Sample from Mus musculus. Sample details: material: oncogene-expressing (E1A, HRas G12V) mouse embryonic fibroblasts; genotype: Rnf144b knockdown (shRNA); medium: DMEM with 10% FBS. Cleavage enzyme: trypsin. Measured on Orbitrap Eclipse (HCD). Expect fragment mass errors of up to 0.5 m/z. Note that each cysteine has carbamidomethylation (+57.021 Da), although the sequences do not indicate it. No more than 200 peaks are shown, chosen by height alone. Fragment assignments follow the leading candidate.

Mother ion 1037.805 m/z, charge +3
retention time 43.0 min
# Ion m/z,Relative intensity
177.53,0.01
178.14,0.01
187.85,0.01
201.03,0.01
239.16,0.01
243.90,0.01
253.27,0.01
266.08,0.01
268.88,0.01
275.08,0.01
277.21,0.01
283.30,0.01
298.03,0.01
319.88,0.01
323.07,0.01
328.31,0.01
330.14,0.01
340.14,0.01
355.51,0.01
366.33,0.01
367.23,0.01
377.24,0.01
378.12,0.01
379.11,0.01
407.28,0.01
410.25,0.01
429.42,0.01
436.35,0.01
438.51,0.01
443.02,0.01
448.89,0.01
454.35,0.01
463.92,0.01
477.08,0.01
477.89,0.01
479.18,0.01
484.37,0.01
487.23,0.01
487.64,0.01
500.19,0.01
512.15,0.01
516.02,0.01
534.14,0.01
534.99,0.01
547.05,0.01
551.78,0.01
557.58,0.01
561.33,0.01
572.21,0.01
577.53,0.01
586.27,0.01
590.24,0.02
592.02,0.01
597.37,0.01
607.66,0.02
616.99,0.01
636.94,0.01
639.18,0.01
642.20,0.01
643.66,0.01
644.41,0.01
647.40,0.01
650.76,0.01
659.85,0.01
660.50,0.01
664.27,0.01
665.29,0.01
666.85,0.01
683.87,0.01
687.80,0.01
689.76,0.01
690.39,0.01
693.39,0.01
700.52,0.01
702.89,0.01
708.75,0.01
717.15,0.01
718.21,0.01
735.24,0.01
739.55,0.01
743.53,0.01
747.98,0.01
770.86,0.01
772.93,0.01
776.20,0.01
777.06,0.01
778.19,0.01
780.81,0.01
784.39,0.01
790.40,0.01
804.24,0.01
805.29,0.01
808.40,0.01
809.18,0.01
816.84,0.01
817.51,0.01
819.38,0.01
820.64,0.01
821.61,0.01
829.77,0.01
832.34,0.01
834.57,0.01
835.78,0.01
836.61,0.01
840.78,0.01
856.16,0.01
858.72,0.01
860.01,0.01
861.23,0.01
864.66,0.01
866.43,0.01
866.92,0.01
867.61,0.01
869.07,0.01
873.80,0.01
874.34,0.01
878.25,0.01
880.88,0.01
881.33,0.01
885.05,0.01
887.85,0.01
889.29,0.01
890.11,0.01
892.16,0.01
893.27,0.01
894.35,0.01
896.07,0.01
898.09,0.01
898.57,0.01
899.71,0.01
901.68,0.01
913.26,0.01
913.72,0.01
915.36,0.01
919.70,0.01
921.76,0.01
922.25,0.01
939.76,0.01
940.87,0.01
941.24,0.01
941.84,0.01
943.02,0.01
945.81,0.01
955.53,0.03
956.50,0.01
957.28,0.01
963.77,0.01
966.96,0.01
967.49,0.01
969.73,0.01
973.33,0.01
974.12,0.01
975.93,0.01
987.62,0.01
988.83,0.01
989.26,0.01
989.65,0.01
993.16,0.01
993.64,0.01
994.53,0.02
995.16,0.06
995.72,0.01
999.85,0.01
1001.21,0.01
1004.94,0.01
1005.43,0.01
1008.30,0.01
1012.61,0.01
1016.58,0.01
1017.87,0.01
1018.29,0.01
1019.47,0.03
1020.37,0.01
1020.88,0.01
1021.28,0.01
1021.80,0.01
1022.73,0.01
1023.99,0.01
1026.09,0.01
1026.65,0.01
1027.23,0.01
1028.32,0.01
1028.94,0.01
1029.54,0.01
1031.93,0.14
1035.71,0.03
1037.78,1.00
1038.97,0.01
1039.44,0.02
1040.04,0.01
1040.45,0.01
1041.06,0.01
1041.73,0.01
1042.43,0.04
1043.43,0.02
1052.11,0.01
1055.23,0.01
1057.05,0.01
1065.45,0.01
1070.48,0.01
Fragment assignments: 379.11 y3, 664.27 y6, 735.24 y7, 955.53 y9, 1042.43 y10, 1005.43 y19^2, 995.16 y27^3, 1035.71 b18^2, 1031.93 precursor-H2O^3, 665.29 y6 13C, 956.50 y9 13C, 1043.43 y10 13C
Shortlist:
#1 EPERPVQHEESIEGEADHSGYAGEVGFR, probability 0.99
Modifications: none
Molecular formula: C132H195N39O49
Monoisotopic mass: 3110.3966 Da
Explained intensity: 15%
Bonds covered: 7 of 27
Protein match: Ubiquitin recognition factor in ER-associated degradation protein 1 (Ufd1, P70362)
Residues: 199-226
Protein's organism: Mus musculus
Order not shown by the fragments: P2-E9, E10-H18, G20-Y21, G23-V25, G26-R28